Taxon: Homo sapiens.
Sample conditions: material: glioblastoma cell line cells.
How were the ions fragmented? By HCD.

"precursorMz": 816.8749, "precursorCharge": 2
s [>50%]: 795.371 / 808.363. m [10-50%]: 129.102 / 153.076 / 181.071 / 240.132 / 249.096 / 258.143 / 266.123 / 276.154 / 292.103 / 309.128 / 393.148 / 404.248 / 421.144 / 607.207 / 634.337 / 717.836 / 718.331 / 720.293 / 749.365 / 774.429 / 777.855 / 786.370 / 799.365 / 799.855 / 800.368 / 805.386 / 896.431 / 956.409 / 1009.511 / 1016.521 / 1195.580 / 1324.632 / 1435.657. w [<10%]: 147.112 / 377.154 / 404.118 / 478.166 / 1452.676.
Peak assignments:
147.112: y1
276.154: y2
404.248: y3
634.337: y5
749.365: y6
896.431: y7
1009.511: y8
1195.580: y10
1324.632: y11
1452.676: y12
181.071: b1
309.128: b2
129.102: y1-H2O
258.143: y2-H2O
1435.657: y12-NH3
717.836: y12-H2O++
718.331: y12-NH3++
292.103: b2-NH3
421.144: b3-NH3
478.166: b4-NH3
607.207: b5-NH3
720.293: b6-NH3
153.076: a1
808.363: prec-NH3++
Top hit: [Carbamyl]-HQEGEIFDTEKEK - 0.99
Mods: carbamylation on the N-terminus
Cleavages seen: 10 of 12
From protein: Large ribosomal subunit protein eL6 (RPL6, Q02878)
Location: 227-239
Species: Homo sapiens
Residues the ladder does not order: G4-E5, T9-E10